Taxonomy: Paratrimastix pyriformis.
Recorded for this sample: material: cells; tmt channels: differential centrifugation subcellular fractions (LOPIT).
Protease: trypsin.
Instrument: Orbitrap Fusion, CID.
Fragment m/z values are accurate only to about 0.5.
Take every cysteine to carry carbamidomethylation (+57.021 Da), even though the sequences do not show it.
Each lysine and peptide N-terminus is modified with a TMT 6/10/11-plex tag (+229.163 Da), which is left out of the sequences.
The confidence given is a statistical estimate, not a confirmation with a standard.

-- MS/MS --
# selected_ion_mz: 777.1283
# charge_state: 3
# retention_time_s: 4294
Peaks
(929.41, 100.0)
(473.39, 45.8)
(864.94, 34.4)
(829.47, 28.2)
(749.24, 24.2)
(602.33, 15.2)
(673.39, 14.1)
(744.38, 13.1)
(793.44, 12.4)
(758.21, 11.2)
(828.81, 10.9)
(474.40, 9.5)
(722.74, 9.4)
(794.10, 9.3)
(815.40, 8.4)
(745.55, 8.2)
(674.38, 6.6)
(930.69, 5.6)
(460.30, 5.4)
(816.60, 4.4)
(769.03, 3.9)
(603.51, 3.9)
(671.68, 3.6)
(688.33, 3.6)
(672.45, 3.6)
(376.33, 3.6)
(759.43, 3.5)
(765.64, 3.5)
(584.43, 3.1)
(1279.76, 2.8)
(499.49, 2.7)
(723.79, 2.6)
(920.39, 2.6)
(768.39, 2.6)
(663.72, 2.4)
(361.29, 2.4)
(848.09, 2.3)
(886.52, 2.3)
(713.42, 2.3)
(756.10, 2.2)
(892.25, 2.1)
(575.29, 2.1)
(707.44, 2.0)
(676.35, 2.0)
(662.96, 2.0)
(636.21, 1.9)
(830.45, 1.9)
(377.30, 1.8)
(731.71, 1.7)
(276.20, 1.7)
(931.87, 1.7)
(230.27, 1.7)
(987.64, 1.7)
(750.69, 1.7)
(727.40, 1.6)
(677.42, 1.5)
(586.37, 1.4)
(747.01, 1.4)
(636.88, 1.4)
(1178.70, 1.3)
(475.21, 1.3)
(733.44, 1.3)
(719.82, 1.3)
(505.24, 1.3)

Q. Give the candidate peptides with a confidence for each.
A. KPAATATATATAAAAEPK - 99%

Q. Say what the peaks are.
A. 929.41 (b16^2), 473.39 (y2), 864.94 (b15^2), 829.47 (b14^2), 749.24 (b12-18^2 or b12-17^2), 602.33 (y3), 673.39 (y4), 744.38 (y5), 793.44 (b13^2), 758.21 (b12^2), 474.40 (y2 iso1), 722.74 (b11^2), 815.40 (y6), 745.55 (y5 iso1), 674.38 (y4 iso1), 816.60 (y6 iso1), 603.51 (y3 iso1), 376.33 (y1), 584.43 (y3-18), 886.52 (y7), 713.42 (b11-18^2)

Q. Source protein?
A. Myb-like domain-containing protein (PAPYR_9068, A0ABQ8U989), residues 390 to 407.

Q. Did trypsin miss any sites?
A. Missed sites: 0.

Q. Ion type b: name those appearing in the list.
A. b11, b12, b13, b14, b15 and b16.

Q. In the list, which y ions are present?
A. y1, y2, y3, y4, y5, y6 and y7.